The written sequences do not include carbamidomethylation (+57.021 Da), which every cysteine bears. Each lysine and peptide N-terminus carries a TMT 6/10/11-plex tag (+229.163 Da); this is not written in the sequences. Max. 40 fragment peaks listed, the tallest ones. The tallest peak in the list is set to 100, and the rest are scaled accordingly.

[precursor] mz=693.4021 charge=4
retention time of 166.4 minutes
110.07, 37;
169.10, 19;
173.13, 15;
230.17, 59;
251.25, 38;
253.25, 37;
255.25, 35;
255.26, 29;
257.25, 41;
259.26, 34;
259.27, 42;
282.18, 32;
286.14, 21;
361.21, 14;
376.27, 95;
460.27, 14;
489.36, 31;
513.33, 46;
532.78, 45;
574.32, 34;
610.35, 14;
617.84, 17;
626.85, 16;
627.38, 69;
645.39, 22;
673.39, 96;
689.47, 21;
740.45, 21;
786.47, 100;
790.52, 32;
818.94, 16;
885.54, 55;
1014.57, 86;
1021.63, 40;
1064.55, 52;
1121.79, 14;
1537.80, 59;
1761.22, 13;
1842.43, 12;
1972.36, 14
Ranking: {"MVGGVLVEHTVEGVLPALINHK": 0.99}
Modified residues: only the fixed ones
Theoretical neutral mass: 2769.5981 Da
Mass error: -6.8 ppm
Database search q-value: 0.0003
Protein match: Prefoldin subunit 2 (MGAL_10B003478, A0A8B6BNH3)
Measured neutral mass: 2769.579 Da
Stretches of unproven order: H9-T10, V11-G13, P16-L18
Peak assignments: imm H (110.07), int(PA) (169.10), tag ion (230.17), int(LPA) (282.18), int(VEG) (286.14), b1 (361.21), y1 (376.27), b2 (460.27), y2 (513.33), b4 (574.32), y3-17 (610.35), b10-18^2 (617.84), b10^2 (626.85), y3 (627.38), a5 (645.39), b5 (673.39), y4 (740.45), b6 (786.47), b14^2 (818.94), b7 (885.54), b8 (1014.57), y7 (1021.63), b13 (1537.80)

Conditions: Organism(s): Mytilus galloprovincialis. Experimental condition: material: oocytes; multiplexed conditions: seawater control, DMSO 1.5 M, ethylene glycol 1.5 M, each cryoprotectant with flash freezing or monitored slow freezing; fraction: 7. Digest: trypsin. Instrument of acquisition: LTQ Orbitrap Elite.